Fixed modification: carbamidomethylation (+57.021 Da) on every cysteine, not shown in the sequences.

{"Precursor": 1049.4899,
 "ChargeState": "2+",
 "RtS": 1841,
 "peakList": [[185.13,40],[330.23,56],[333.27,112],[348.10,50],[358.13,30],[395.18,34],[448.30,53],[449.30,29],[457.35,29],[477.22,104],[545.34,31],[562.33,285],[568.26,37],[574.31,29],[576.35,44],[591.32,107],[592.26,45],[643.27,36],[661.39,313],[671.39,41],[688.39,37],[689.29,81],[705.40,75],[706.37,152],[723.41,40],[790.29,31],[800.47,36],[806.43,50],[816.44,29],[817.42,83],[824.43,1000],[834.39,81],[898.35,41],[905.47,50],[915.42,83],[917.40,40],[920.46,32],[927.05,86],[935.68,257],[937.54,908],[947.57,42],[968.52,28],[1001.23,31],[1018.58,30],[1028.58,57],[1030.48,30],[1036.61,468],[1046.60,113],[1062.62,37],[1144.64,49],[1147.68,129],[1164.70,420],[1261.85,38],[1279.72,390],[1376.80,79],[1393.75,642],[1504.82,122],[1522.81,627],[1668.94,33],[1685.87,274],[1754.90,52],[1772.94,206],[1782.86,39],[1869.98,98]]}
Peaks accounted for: {"333.27": "y3", "448.30": "y4", "562.33": "y5", "661.39": "y6", "824.43": "y7", "937.54": "y8", "1036.61": "y9", "1164.70": "y10", "1279.72": "y11", "1393.75": "y12", "1522.81": "y13", "1685.87": "y14", "1772.94": "y15", "1869.98": "y16", "935.68": "y16²⁺", "576.35": "b5", "705.40": "b6", "1062.62": "b9", "545.34": "y5-NH3", "806.43": "y7-H2O", "920.46": "y8-NH3", "1018.58": "y9-H2O", "1147.68": "y10-NH3", "1376.80": "y12-NH3", "1504.82": "y13-H2O", "1668.94": "y14-NH3", "834.39": "y14-H2O²⁺", "1754.90": "y15-H2O", "395.18": "b4-H2O", "917.40": "b8-NH3", "1144.64": "b10-NH3"}
Hits:
1. IDPSYENDQVIYVNDASR (0.99)
Modified residues: none | Formula: C90H136N24O34 | Theoretical neutral mass: 2096.9651 Da | Precursor mass error: +0.1 ppm | Cleavages seen: 14 of 17 | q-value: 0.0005 | Observed mass: 2096.965 Da

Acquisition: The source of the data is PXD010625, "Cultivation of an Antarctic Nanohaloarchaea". The study cultivates the Antarctic nanohaloarchaeon Candidatus Nanohaloarchaeum antarcticus and shows it depends on the haloarchaeal host Halorubrum lacusprofundi. Proteomics of an enrichment co-culture rich in the nanohaloarchaeon assessed its metabolic pathways and the very large SPEARE protein. Protein from one culture was separated by gel electrophoresis into molecular-weight slices, and each slice was analysed. Sample conditions: run type: fraction series; organism: Candidatus Nanohaloarchaeum antarcticus with Halorubrum lacusprofundi (enrichment co-culture); material: cells (whole cell protein extract); extract: SDS-PAGE gel slice, in-gel trypsin digest; fraction: gel slice 175-315 kDa. Protease for the digest: trypsin. The measurements were made on Orbitrap Fusion Lumos. Fragment masses are of low resolution, good to about 0.5 m/z.